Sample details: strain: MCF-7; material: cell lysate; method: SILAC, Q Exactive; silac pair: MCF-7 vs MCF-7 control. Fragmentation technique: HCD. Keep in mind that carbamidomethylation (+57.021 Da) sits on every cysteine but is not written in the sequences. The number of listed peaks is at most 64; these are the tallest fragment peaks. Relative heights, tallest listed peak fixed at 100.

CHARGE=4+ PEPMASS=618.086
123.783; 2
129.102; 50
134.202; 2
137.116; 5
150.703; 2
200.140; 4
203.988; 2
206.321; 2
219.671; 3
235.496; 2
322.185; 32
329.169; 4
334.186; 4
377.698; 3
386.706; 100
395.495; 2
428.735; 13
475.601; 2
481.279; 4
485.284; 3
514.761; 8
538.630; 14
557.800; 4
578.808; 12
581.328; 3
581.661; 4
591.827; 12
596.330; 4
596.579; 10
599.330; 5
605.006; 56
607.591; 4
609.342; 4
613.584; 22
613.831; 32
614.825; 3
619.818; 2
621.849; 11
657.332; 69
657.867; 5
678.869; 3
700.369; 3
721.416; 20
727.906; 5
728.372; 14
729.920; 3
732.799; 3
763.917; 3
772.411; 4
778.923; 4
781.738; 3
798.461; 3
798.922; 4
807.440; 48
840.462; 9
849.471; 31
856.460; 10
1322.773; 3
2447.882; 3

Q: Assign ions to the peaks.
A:
y6++	386.706
b6	657.332
y16+++	605.006
y14++	807.440
y5++	322.185
precursor-NH3++++	613.831
b16++	849.471
precursor-H2O++++	613.584
y12++	721.416
y14+++	538.630
b7	728.372
b8++	428.735
b11++	578.808
y10++	621.849
b8	856.460
b16-H2O++	840.462
b10++	514.761
b14++	727.906
y15+++ iso1	581.661
y13++	778.923
y12+++	481.279
y14-NH3++	798.922
y6	772.411
b6++	329.169
internal KA	200.140
y9++	557.800
a7	700.369
b4	485.284
y15+++	581.328
y6-H2O++	377.698

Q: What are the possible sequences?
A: RKAEGDAKGDKAKVKDEPQRRS, almost certain